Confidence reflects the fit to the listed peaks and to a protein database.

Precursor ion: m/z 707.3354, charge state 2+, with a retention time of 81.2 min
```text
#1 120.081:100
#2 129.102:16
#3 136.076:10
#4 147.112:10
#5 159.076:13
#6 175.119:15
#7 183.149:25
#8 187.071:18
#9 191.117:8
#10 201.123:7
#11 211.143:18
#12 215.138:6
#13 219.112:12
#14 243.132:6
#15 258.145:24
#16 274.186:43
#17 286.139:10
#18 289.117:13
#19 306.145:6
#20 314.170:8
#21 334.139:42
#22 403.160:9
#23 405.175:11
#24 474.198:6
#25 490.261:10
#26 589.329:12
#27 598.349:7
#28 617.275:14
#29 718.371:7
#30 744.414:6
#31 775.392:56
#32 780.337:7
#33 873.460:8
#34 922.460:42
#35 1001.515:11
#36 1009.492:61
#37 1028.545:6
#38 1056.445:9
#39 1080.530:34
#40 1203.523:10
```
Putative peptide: DAFASFGEVTDVR
Probability: 0.99
Formula: C62H92N16O22 | Calculated mass: 1412.6572 Da | Cleavages seen: 10 of 12 | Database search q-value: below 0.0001
Interpreted peaks:
```text
#1 120.081:100 "imm. F"
#2 129.102:16 "unknown"
#3 136.076:10 "unknown"
#4 147.112:10 "unknown"
#5 159.076:13 "a2"
#6 175.119:15 "y1"
#7 183.149:25 "unknown"
#8 187.071:18 "b2"
#9 191.117:8 "int. AF-CO"
#10 201.123:7 "int. VT"
#11 211.143:18 "unknown"
#12 215.138:6 "unknown"
#13 219.112:12 "int. AF"
#14 243.132:6 "unknown"
#15 258.145:24 "unknown"
#16 274.186:43 "y2"
#17 286.139:10 "int. GEV"
#18 289.117:13 "unknown"
#19 306.145:6 "a3"
#20 314.170:8 "unknown"
#21 334.139:42 "b3"
#22 403.160:9 "unknown"
#23 405.175:11 "b4"
#24 474.198:6 "b5-H2O"
#25 490.261:10 "y4"
#26 589.329:12 "y5"
#27 598.349:7 "unknown"
#28 617.275:14 "unknown"
#29 718.371:7 "y6"
#30 744.414:6 "unknown"
#31 775.392:56 "y7"
#32 780.337:7 "unknown"
#33 873.460:8 "unknown"
#34 922.460:42 "y8"
#35 1001.515:11 "unknown"
#36 1009.492:61 "y9"
#37 1028.545:6 "unknown"
#38 1056.445:9 "unknown"
#39 1080.530:34 "y10"
#40 1203.523:10 "unknown"
```

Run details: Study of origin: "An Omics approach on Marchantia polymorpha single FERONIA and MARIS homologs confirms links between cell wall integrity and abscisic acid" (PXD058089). The origin of the sample is Marchantia polymorpha. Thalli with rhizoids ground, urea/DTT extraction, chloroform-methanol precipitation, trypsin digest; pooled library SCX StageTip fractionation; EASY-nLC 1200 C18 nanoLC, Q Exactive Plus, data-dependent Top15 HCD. Recorded for this sample: run type: fraction series; material: thallus with rhizoids; pooled conditions: Tak-1, Tak-2, Mpfer-1, Mpmri-1; extract: strong cation exchange fractionation; fraction: SCX fraction 8. Peptides were generated by digestion with trypsin. Instrument: Q Exactive Plus, HCD.